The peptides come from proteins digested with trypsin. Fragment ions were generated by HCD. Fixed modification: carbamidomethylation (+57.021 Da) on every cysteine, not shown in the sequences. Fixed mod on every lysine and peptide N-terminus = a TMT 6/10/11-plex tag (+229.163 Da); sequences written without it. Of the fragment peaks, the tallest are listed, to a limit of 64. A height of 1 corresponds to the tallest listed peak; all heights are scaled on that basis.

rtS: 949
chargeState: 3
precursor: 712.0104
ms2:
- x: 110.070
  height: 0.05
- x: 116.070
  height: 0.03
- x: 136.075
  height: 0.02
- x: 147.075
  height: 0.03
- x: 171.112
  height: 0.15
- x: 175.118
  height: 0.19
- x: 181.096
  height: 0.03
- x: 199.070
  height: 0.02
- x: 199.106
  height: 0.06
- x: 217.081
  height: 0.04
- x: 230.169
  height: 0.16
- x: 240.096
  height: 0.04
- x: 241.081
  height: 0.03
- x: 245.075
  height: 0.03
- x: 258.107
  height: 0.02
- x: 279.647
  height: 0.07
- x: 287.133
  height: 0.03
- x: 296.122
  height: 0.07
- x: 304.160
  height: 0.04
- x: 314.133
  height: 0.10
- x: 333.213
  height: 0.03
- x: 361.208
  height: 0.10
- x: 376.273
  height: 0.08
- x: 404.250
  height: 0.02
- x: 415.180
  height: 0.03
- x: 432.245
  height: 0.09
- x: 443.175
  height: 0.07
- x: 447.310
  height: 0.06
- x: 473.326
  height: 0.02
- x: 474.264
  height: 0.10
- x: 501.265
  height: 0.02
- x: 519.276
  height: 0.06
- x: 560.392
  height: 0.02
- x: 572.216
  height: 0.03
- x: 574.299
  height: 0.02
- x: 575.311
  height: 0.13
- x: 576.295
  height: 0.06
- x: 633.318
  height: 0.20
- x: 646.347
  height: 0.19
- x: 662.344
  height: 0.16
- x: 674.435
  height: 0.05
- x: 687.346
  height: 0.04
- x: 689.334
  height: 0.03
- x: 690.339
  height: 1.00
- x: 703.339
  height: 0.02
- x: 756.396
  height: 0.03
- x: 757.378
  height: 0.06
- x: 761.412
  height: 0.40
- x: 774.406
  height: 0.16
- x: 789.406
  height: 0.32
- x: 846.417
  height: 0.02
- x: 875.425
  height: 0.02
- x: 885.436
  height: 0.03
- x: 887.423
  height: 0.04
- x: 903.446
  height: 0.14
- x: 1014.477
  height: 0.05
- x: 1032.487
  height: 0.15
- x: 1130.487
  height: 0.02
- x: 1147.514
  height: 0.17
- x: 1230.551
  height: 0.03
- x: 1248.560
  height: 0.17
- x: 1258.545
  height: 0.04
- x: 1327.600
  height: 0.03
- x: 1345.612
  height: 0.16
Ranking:
* MASGGGVPTDEEQATGLER (very high)
Modifications: only the fixed ones
Formula: C84[13C]4H145N24[15N]O34S
Precursor mass error: -5.5 ppm
Share of listed intensity explained: 89%
Cleavages seen: 17 of 18
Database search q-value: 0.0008
Neutral mass: 2133.009 Da
Peak assignments:
  171.11 internal GL
  175.12 y1
  181.10 internal PT-18
  199.07 internal TD-18
  199.11 internal PT
  217.08 internal TD
  230.17 cleaved tag
  240.10 internal EQ-18
  245.08 internal DE
  258.11 internal EQ
  279.65 y5-17^2+
  287.13 y2-17
  296.12 internal PTD-18
  304.16 y2
  314.13 internal PTD
  333.21 a1
  361.21 b1
  404.25 a2
  432.25 b2
  443.18 internal PTDE
  474.26 y4
  501.27 b3-18
  519.28 b3
  572.22 internal PTDEE
  575.31 y5
  576.30 b4
  633.32 b5
  646.35 y6
  662.34 a6
  690.34 b6
  756.40 y7-18
  757.38 y7-17
  761.41 a7
  774.41 y7
  789.41 b7
  885.44 y8-18
  903.45 y8
  1014.48 y9-18
  1032.49 y9
  1130.49 y10-17
  1147.51 y10
  1230.55 y11-18
  1248.56 y11
  1327.60 y12-18
  1345.61 y12